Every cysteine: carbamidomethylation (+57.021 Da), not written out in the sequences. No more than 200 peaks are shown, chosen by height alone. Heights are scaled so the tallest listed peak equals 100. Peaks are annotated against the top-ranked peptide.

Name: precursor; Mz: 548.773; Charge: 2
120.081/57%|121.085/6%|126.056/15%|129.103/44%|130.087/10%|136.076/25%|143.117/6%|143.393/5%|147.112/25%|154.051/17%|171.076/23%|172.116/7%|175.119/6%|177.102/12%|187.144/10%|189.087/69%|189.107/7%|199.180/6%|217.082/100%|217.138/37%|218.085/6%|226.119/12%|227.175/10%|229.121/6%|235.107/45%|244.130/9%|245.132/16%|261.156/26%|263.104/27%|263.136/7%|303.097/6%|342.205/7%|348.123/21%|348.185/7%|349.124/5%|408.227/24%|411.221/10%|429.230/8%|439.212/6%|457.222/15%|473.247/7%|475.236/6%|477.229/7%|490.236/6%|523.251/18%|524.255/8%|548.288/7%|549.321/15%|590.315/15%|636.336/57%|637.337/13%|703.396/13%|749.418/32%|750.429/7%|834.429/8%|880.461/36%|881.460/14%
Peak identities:
- y1 +K, 147.112
- y2 +N, 261.156
- y3 +F, 408.227
- y4 +D, 523.251
- y5 +L, 636.336
- y6 +I, 749.418
- y7 +M, 880.461
- b2 +SE, 217.082
- b3 +M, 348.123
- y1-H2O, 129.103
- y1-NH3, 130.087
- y2-NH3, 244.130
- a2, 189.087
- int(IL-CO), 199.180
- int(MI-CO), 217.138
- int(IL), 227.175
- int(DF-CO), 235.107
- int(MI), 245.132
- int(DF), 263.104
- int(ILD), 342.205
- imm F, 120.081
- imm F iso1, 121.085
- b2 iso1, 218.085
- b3 iso1, 349.124
- y4 iso1, 524.255
- y5 iso1, 637.337
- y7 iso1, 881.460
What it could be:
* SEMILDFNK | 0.99
Mods: none; Elemental formula: C48H77N11O16S; Calculated mass: 1095.5270 Da; Share of listed intensity explained: 71%; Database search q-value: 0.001; Precursor neutral mass: 1095.531 Da; Residues whose order the peaks leave open: S1-E2

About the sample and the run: Recorded for this sample: organism: Plasmodium falciparum; strain: NF54; extract: streptavidin pull-down of biotinylated proteins; method: nanoLC-MS/MS Orbitrap Exploris 480 DDA positive mode. The peptides result from digestion with trypsin. Spectra were acquired by HCD fragmentation.